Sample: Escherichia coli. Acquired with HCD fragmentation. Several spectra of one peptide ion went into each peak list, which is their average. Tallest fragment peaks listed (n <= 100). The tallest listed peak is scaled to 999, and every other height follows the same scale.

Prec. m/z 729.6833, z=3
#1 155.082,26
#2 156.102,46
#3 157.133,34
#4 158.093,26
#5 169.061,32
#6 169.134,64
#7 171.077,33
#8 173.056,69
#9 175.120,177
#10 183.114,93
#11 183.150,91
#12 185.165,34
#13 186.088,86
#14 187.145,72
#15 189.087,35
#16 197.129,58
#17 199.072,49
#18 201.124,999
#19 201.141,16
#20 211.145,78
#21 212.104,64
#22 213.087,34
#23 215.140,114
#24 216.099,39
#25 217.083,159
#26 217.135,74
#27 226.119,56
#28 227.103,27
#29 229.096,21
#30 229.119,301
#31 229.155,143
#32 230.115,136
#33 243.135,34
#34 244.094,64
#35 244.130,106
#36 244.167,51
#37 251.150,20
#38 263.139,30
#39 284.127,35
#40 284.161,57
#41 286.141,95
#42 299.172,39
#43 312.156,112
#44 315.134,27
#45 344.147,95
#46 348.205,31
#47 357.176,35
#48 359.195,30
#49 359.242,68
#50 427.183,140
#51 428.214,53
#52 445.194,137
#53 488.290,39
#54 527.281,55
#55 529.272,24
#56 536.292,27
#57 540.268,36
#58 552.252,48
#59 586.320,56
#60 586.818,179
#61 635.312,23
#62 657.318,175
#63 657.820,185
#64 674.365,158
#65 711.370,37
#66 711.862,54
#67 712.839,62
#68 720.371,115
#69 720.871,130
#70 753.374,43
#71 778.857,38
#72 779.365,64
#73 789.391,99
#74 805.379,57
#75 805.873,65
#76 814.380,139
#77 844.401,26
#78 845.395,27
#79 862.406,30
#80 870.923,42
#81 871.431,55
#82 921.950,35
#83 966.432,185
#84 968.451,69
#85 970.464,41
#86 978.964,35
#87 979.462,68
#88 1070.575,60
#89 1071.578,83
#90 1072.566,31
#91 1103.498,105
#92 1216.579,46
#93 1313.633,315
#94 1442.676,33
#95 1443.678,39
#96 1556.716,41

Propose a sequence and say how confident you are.
DLDTIANEPLHYD(ox)WEALR
Posterior probability: 99%

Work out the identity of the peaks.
{"y1-NH3": 158.09, "y1": 175.12, "a2": 201.12, "b2": 229.12, "int IAN": 299.17, "int ANE": 315.13, "b3": 344.15, "int PLH": 348.21, "y3": 359.24, "b4-H2O": 427.18, "int IANE": 428.21, "b4": 445.19, "y4": 488.29, "b5-H2O": 540.27, "y5": 674.37, "y7": 968.45}